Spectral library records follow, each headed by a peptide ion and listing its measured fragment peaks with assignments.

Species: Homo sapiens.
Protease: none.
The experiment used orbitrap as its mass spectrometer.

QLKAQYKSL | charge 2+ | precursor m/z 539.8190
(84.045, 9) = imm(Q-NH3),(84.082, 41) = imm(K-NH3),(86.097, 36) = imm(L/I)
(101.072, 8) = a(1),(102.055, 3),(104.054, 11)
(110.072, 33),(118.087, 3),(120.081, 5)
(129.103, 100),(132.102, 7) = y(1),(136.076, 54) = imm(Y)
(157.134, 8),(165.055, 8),(171.113, 3)
(173.129, 7),(182.082, 14),(196.145, 8)
(197.129, 8),(200.103, 3),(201.124, 5) = y(2)-H2O
(214.156, 11) = a(2),(217.138, 17),(219.135, 18) = y(2)
(223.108, 14),(224.140, 6) = b(2)-H2O,(239.114, 3)
(242.151, 4) = b(2),(251.104, 3),(279.135, 3)
(292.166, 7),(343.224, 5),(347.229, 6) = y(3)
(363.167, 3) = AQY internal,(424.258, 5) = b(4)-NH3,(458.714, 4)
(474.770, 3),(491.263, 4) = KAQY internal,(508.243, 15)
(510.294, 3) = y(4),(531.313, 4),(531.806, 3)
(551.332, 4) = b(5)-H2O,(552.320, 6) = b(5)-NH3,(619.361, 6)
(627.315, 3),(687.385, 3),(705.356, 3)
(709.386, 5) = y(6),(714.407, 7),(715.379, 13) = b(6)-NH3
(732.407, 3) = b(6),(783.325, 6),(827.397, 11)
(833.451, 7),(837.484, 10) = y(7),(839.464, 5)
(842.487, 12) = b(7)-H2O,(843.475, 5) = b(7)-NH3,(914.427, 11)
(930.518, 9),(993.502, 3),(1060.616, 12)
(1077.590, 13)
Probability correct: 99%

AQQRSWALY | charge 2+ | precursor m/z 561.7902
(84.044, 6) = imm(Q-NH3),(84.082, 12),(86.097, 100) = imm(L/I)
(88.040, 1),(89.072, 7),(91.055, 2)
(101.071, 6) = imm(Q),(102.055, 3),(110.072, 13)
(119.050, 3),(120.081, 10),(123.044, 2)
(129.102, 14),(130.065, 12),(134.061, 2)
(136.076, 53) = imm(Y),(147.045, 2),(157.134, 7) = AL-CO internal
(159.092, 6) = imm(W),(165.055, 29),(171.078, 2)
(171.093, 2),(180.066, 6),(182.082, 62) = y(1)
(185.129, 5) = AL internal,(187.146, 2),(189.088, 2)
(197.129, 2),(199.181, 2),(200.103, 5) = b(2)
(217.082, 4),(219.387, 2),(226.121, 2)
(249.161, 2),(285.092, 2),(285.228, 1)
(293.115, 1),(295.166, 17) = y(2),(347.103, 2)
(365.197, 3),(369.263, 3),(379.192, 2) = b(6)^2+
(405.705, 2) = b(7)-H2O^2+,(484.268, 5) = b(4),(555.304, 2)
(571.300, 2) = b(5),(571.356, 2),(629.313, 2)
(677.410, 1),(699.360, 4),(700.351, 4)
(729.375, 8),(740.356, 1) = b(6)-NH3,(757.375, 15) = b(6)
(767.477, 2),(793.361, 1),(795.424, 3) = y(6)
(800.419, 32) = a(7),(811.386, 2) = b(7)-NH3,(828.412, 89) = b(7)
(870.464, 1),(913.505, 22) = a(8),(923.473, 13) = y(7)
(941.498, 27) = b(8)
Probability correct: 99%

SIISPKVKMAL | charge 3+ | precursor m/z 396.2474
(84.044, 2),(84.082, 5) = imm(K-NH3),(86.097, 59) = imm(L/I)
(87.056, 6),(104.053, 1) = imm(M),(105.066, 2)
(110.072, 1),(115.087, 1),(120.081, 4)
(128.107, 7),(130.066, 12),(132.102, 6) = y(1)
(136.076, 5),(143.119, 3),(155.118, 2)
(159.092, 2),(170.060, 1),(173.129, 100) = a(2)
(185.093, 1) = SP internal,(194.082, 1),(199.180, 4)
(201.124, 17) = b(2),(203.085, 1) = MA internal,(203.140, 5) = y(2)
(218.737, 3),(226.156, 6) = PK internal,(235.145, 5)
(255.194, 1),(256.177, 9),(257.197, 13)
(323.140, 1),(325.223, 1) = PKV internal,(341.267, 17)
(352.167, 2),(369.261, 57),(412.259, 1) = SPKV internal
(437.267, 5) = y(8)^2+,(453.320, 1) = PKVK internal,(455.360, 5)
(462.276, 4) = y(4),(463.232, 5),(491.233, 5)
(493.808, 4) = y(9)^2+,(508.257, 5),(561.344, 7) = y(5)
(566.353, 1),(584.361, 3) = PKVKM internal,(605.273, 1)
(622.298, 3),(655.398, 7) = PKVKMA internal,(671.396, 1)
(689.442, 5) = y(6),(702.329, 2),(719.356, 9)
(742.435, 3),(786.492, 34) = y(7),(873.529, 3) = y(8)
(1186.726, 12) = prec
Probability correct: 99%